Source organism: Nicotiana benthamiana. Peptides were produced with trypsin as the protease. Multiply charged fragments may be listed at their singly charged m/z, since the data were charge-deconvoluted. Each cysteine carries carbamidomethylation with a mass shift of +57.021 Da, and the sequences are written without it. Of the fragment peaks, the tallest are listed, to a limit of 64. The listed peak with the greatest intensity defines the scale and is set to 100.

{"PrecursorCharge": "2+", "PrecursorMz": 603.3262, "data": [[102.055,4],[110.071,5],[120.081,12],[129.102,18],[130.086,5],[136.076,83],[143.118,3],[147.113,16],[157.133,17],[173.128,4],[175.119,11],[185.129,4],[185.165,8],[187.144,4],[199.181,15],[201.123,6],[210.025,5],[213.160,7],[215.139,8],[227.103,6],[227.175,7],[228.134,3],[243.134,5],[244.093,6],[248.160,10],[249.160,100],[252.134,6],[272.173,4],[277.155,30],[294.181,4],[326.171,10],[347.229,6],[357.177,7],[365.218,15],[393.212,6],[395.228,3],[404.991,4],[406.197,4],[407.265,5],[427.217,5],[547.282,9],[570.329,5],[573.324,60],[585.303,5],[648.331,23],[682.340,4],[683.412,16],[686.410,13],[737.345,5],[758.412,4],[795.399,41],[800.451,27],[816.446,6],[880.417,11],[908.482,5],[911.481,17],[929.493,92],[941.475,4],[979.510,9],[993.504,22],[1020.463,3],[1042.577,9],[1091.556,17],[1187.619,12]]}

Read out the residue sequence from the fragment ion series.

The precursor sits at m/z 603.3262 with charge 2+, so the neutral mass is 1204.638 Da.

y ladder from the C-terminus, baseline water + proton = 19.018:
y1 147.113: +128.095 = K
y2 248.160: +101.047 = T
y3 347.229: +99.069 = V
y5 573.324: +226.095 = possibly E + P
y6 686.410: +113.086 = L/I
y7 800.451: +114.041 = N
y8 929.493: +129.042 = E
y9 1042.577: +113.084 = L/I
Gap from the last y ion to MH+: 163.07 = Y

b-ion series, N-terminus onward, starting at 1.007 (a proton):
b2 277.155: +276.148 = possibly L/I + Y
b3 406.197: +129.042 = E

What the steps support is YLENL<226.095>VTK; they leave the rest open. I and L are not distinguished.

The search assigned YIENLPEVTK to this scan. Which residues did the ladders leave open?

Gap 226.095 -> PE (226.095)
Calculated mass 1204.634 Da; observed 1204.638 Da.

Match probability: 99%
Matched peaks: E immonium at 102.055 | y1-H2O at 129.102 | y1-NH3 at 130.086 | Y immonium at 136.076 | y1 at 147.113 | internal VT-CO at 173.128 | internal VT at 201.123 | internal IE-CO at 215.139 | internal PE at 227.103 | internal NL at 228.134 | internal IE at 243.134 | internal EN at 244.093 | y2 at 248.160 | a2 at 249.160 | b2 at 277.155 | internal PEV at 326.171 | y3 at 347.229 | internal IEN at 357.177 | b3 at 406.197 | internal PEVT at 427.217 | y5 at 573.324 | y6 at 686.410 | y7 at 800.451 | y8-H2O at 911.481 | y8 at 929.493 | y9 at 1042.577